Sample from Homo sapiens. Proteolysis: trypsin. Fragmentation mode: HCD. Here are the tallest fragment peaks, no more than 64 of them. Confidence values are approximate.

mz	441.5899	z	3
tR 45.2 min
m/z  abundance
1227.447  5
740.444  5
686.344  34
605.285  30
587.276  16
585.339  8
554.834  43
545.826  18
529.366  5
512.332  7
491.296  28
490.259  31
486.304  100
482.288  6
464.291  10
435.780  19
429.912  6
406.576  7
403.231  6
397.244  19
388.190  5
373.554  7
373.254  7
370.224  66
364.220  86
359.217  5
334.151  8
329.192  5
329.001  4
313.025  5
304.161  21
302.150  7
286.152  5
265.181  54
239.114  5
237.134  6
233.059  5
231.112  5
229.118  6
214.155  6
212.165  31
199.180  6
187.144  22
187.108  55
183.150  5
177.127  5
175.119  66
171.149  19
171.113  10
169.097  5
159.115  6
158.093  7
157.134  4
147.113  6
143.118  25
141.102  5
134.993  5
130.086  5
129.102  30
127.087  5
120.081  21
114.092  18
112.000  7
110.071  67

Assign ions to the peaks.
y(8)^2: 486.304
immonium H: 110.071
y(9)^3: 370.224
y(1): 175.119
a(2): 187.108
y(4)^2: 265.181
y(9)^2: 554.834
y(7)^2: 435.780
y(9)-H2O^2: 545.826
b(3)-H2O: 334.151
y(1)-NH3: 158.093
y(3): 373.254
y(4)-NH3: 512.332
int LD: 229.118
int VH: 237.134
int HT: 239.114
y(6)-NH3: 740.444
y(4): 529.366

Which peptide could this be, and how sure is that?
{"DVHTLLDRVVR": "confident"}